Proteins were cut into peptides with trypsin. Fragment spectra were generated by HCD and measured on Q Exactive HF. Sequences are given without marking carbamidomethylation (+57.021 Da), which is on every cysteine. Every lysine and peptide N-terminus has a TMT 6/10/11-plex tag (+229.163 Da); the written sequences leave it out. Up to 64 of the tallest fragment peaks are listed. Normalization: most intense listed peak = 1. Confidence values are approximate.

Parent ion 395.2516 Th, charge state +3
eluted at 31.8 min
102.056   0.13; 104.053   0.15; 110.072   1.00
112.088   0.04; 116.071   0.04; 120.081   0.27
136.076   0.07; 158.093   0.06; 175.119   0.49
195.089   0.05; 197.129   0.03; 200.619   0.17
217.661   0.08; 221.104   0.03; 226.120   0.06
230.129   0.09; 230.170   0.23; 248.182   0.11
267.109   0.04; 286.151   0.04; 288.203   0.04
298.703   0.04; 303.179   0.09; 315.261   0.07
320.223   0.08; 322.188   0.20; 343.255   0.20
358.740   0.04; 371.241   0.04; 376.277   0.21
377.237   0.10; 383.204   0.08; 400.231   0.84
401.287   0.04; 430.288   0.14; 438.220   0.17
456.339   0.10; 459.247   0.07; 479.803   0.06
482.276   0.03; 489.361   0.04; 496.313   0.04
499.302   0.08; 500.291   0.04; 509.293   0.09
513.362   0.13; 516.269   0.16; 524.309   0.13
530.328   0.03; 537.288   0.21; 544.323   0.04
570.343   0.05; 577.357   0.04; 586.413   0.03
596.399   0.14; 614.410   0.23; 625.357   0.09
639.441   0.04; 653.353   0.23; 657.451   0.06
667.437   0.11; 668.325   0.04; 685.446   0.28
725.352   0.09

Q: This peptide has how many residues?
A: A total of 9 residues.

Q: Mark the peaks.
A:
- 175.119: y1
- 303.179: y2
- 400.231: y3
- 200.619: y3^2+
- 499.302: y4
- 570.343: y5
- 343.255: b1
- 456.339: b2
- 513.362: b3
- 614.410: b4
- 685.446: b5
- 158.093: y1-NH3
- 286.151: y2-NH3
- 383.204: y3-NH3
- 482.276: y4-NH3
- 596.399: b4-H2O
- 667.437: b5-H2O
- 315.261: a1
- 586.413: a4
- 657.451: a5
- 112.088: imm R-NH3
- 230.170: whole tag

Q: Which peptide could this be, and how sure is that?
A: LIGTAVPQR, probability 0.99

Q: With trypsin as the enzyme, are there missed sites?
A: None present.

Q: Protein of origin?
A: Microtubule-associated protein RP/EB family member 3 (Mapre3, Q5XIT1), residues 152 to 160.

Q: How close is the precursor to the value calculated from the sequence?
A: The calculated m/z comes out at 395.2502, for an error of +3.6 ppm.

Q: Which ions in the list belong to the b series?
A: b1, b2, b3, b4 and b5.